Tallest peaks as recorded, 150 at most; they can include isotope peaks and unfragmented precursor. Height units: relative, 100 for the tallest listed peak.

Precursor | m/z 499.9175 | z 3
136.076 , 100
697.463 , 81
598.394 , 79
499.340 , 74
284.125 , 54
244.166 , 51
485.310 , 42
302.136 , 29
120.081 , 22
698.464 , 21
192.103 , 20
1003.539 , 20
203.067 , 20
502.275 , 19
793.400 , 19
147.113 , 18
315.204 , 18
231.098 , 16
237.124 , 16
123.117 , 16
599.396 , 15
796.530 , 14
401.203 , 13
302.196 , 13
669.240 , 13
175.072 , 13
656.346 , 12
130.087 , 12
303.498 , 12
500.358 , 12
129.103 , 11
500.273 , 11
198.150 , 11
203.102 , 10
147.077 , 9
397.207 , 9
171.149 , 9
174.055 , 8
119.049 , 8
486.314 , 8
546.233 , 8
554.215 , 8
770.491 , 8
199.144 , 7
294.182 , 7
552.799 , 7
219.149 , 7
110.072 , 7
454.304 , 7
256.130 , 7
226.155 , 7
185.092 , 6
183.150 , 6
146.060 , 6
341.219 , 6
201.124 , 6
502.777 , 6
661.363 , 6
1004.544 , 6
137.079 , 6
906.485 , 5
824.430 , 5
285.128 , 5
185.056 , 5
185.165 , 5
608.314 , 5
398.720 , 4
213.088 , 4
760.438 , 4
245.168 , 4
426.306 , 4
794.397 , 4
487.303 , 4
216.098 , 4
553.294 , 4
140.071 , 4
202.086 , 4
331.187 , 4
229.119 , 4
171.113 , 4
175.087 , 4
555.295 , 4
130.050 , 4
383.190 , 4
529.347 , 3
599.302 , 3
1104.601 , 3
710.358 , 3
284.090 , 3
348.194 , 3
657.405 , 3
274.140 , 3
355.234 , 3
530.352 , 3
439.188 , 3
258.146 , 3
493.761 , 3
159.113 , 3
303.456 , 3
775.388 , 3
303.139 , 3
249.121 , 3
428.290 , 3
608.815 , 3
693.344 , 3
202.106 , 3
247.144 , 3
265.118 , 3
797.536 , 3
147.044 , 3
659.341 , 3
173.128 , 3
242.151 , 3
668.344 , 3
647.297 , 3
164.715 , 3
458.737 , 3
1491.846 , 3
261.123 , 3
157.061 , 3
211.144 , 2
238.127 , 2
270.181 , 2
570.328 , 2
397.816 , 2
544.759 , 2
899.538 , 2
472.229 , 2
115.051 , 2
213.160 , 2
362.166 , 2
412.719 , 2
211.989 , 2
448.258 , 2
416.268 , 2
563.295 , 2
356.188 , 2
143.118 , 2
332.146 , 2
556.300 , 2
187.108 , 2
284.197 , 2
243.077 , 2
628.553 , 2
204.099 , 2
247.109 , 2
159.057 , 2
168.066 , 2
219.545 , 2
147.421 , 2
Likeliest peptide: YTETPLHTNFFK
Estimated confidence: 0.99
Other contenders: nothing close
Modifications: none; Elemental formula: C71H100N16O20; Calculated monoisotopic mass: 1496.7300 Da; Precursor error: +0.5 ppm; Explained intensity: 25%; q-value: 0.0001
Assignments:
- 136.08: imm Y
- 120.08: imm F
- 1003.54: y8
- 502.28: y8^2
- 793.40: y6
- 147.11: y1
- 237.12: a2
- 656.35: y5
- 130.09: y1-NH3
- 129.10: y1-H2O
- 397.21: y6^2
- 294.18: y2
- 552.80: y9^2
- 110.07: imm H
- 502.78: y8^2+i
- 1004.54: y8+i
- 137.08: imm Y+i
- 906.49: y7
- 608.31: y10-H2O^2
- 794.40: y6+i
- 555.30: y4
- 1104.60: y9
- 493.76: y8-NH3^2
- 775.39: y6-H2O
- 608.82: y10-H2O^2+i
- 265.12: b2
- 238.13: a2+i
- 472.23: b8^2
- 563.30: int PLHTN
- 332.15: int TET
- 556.30: y4+i
- 247.11: b2-H2O
Probable second peptide in the scan: DSVVIGLAPK (2+), giving b2 203.07, y2 244.17, b3 302.14, y3 315.20, b4 401.20, y4 428.29, y5 485.31, y6 598.39, y7 697.46, y8 796.53

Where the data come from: Source organism: Drosophila melanogaster. The study examines how synthetic foldamers that mimic double-stranded DNA affect the chromatin-bound proteome, with a focus on interference with the origin recognition complex. Drosophila cells were grown with 10 µM foldamer or without foldamer for 48 h, then separated into subcellular fractions for proteomic comparison. Sample conditions: material: cultured cells; medium: Schneider's Drosophila medium; time: 48 h. Cleavage enzyme: trypsin. The measurements used Q Exactive HF as the mass spectrometer and HCD for fragmentation.